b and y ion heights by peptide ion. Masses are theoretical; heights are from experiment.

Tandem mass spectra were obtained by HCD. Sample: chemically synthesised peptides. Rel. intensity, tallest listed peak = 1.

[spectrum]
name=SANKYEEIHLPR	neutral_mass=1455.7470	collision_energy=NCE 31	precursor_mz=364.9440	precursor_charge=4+
m/z, abundance, label
159.076, 0.27, b(2)
175.119, 0.43, y(1)
193.132, 0.02, y(3)^2
261.661, 0.63, y(4)^2
272.172, 1.00, y(2)
318.203, 0.21, y(5)^2
358.173, 0.01, b(9)^3
382.724, 0.08, y(6)^2
385.256, 0.82, y(3)
395.552, 0.07, y(9)^3
433.567, 0.09, y(10)^3
447.246, 0.17, y(7)^2
457.246, 0.04, y(11)^3
522.315, 0.78, y(4)
528.777, 0.32, y(8)^2
592.825, 0.12, y(9)^2
635.399, 0.17, y(5)
641.825, 0.02, b(11)^2
764.441, 0.22, y(6)
822.363, 0.02, b(7)
893.484, 0.20, y(7)
1056.547, 0.09, y(8)

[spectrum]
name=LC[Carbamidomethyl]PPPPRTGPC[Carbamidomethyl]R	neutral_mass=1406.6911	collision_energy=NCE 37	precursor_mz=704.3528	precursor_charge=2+
m/z, abundance, label
175.119, 0.17, y(1)
274.122, 0.22, b(2)
470.743, 0.19, y(8)^2
519.269, 0.23, y(9)^2
567.795, 1.00, y(10)^2
647.811, 0.20, y(11)^2
940.478, 0.11, y(8)
1037.531, 0.13, y(9)
1134.584, 0.13, y(10)

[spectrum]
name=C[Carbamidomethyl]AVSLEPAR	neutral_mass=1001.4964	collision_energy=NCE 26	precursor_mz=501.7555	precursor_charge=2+
m/z, abundance, label
175.119, 0.16, y(1)
232.075, 0.61, b(2)
331.143, 0.43, b(3)
343.209, 0.21, y(3)
418.175, 0.07, b(4)
472.251, 0.21, y(4)
585.336, 0.19, y(5)
672.367, 1.00, y(6)
771.436, 0.75, y(7)
842.473, 0.10, y(8)

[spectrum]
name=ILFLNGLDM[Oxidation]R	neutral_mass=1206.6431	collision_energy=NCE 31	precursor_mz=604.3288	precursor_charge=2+
m/z, abundance, label
175.119, 0.03, y(1)
227.175, 1.00, b(2)
322.154, 0.30, y(2)
361.169, 0.04, y(6)^2
374.244, 0.42, b(3)
417.711, 0.03, y(7)^2
437.181, 0.10, y(3)
487.328, 0.02, b(4)
491.245, 0.08, y(8)^2
547.787, 0.01, y(9)^2
550.265, 0.08, y(4)
607.287, 0.43, y(5)
721.330, 0.88, y(6)
834.414, 0.61, y(7)
981.482, 0.95, y(8)
1094.566, 0.13, y(9)

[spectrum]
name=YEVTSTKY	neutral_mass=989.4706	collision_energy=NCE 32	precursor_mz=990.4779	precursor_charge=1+
m/z, abundance, label
293.113, 1.00, b(2)
310.176, 0.38, y(2)
392.182, 0.35, b(3)
411.224, 0.19, y(3)
493.229, 0.24, b(4)
498.256, 0.25, y(4)
580.261, 0.06, b(5)
599.304, 0.28, y(5)
681.309, 0.04, b(6)
698.372, 0.14, y(6)
809.404, 0.06, b(7)
827.415, 0.10, y(7)

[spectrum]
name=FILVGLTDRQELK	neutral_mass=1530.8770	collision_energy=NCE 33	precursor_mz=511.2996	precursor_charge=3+
m/z, abundance, label
147.113, 0.28, y(1)
260.197, 0.23, y(2)
261.160, 0.37, b(2)
374.244, 0.05, b(3)
501.783, 0.10, y(8)^2
530.293, 0.39, y(9)^2
579.828, 0.48, y(10)^2
636.370, 1.00, y(11)^2
673.399, 0.05, y(5)
692.912, 0.09, y(12)^2
693.393, 0.09, b(12)^2
889.474, 0.11, y(7)
1059.579, 0.31, y(9)
1158.648, 0.05, y(10)

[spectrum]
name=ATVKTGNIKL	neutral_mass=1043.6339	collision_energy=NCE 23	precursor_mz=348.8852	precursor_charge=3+
m/z, abundance, label
132.102, 0.08, y(1)
173.092, 0.30, b(2)
187.144, 0.01, y(3)^2
260.197, 0.22, y(2)
323.200, 0.02, y(6)^2
373.281, 0.07, y(3)
387.248, 0.60, y(7)^2
436.782, 0.96, y(8)^2
457.277, 0.05, b(9)^2
487.306, 1.00, y(9)^2
544.345, 0.13, y(5)
558.325, 0.01, b(6)
645.393, 0.79, y(6)
672.367, 0.02, b(7)
773.488, 0.38, y(7)
785.452, 0.01, b(8)

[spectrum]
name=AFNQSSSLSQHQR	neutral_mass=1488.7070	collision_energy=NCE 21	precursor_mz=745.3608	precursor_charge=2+
m/z, abundance, label
175.119, 0.16, y(1)
219.113, 0.10, b(2)
303.178, 0.27, y(2)
333.156, 0.10, b(3)
440.236, 0.30, y(3)
461.214, 0.15, b(4)
515.257, 0.04, y(9)^2
548.246, 0.15, b(5)
568.295, 0.17, y(4)
579.286, 0.15, y(10)^2
635.278, 0.06, b(6)
636.308, 1.00, y(11)^2
655.327, 0.58, y(5)
709.842, 0.21, y(12)^2
722.310, 0.04, b(7)
768.411, 0.19, y(6)
835.394, 0.07, b(8)
855.443, 0.25, y(7)
922.427, 0.05, b(9)
942.475, 0.43, y(8)
1029.507, 0.51, y(9)
1050.485, 0.04, b(10)
1157.566, 0.11, y(10)
1187.544, 0.18, b(11)
1271.609, 0.05, y(11)
1315.603, 0.13, b(12)

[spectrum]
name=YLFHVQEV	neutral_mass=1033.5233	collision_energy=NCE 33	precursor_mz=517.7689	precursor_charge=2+
m/z, abundance, label
118.086, 1.00, y(1)
247.129, 0.09, y(2)
277.155, 0.47, b(2)
375.187, 0.09, y(3)
394.708, 0.07, b(6)^2
424.223, 0.04, b(3)
474.256, 0.08, y(4)
561.282, 0.84, b(4)
611.315, 0.24, y(5)
660.350, 0.84, b(5)
758.383, 0.52, y(6)
788.409, 0.62, b(6)
871.467, 0.20, y(7)
917.452, 0.35, b(7)

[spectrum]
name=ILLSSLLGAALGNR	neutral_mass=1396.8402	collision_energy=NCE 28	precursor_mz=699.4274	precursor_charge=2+
m/z, abundance, label
175.119, 0.04, y(1)
227.175, 0.53, b(2)
289.162, 0.02, y(2)
340.259, 0.13, b(3)
346.183, 0.16, y(3)
427.292, 0.06, b(4)
459.267, 0.11, y(4)
514.324, 0.20, b(5)
530.305, 0.17, y(5)
586.343, 0.07, y(12)^2
601.342, 0.24, y(6)
627.408, 0.23, b(6)
658.363, 1.00, y(7)
740.492, 0.07, b(7)
771.447, 0.56, y(8)
884.531, 0.18, y(9)
971.563, 0.22, y(10)
1058.595, 0.41, y(11)
1171.679, 0.28, y(12)
1284.763, 0.03, y(13)